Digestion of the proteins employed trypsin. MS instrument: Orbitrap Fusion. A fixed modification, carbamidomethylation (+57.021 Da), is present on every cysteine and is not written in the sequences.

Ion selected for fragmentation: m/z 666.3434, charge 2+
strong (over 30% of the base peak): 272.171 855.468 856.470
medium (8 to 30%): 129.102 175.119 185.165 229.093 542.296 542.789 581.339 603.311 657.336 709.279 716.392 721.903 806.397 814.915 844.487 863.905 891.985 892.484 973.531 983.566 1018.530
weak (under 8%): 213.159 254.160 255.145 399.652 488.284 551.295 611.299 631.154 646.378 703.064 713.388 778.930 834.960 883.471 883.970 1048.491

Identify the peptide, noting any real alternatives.
ETQEKIDEIAR, probability 0.95

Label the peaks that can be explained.
y1+ at 175.119 | y4+ at 488.284 | y9-H2O++ at 542.296 | y9-NH3++ at 542.789 | y9++ at 551.295 | y5+ at 603.311 | prec-H2O++ at 657.336 | y6+ at 716.392 | y7+ at 844.487 | y8+ at 973.531

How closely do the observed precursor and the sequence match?
Calculated m/z: 666.3437; error: -0.5 ppm.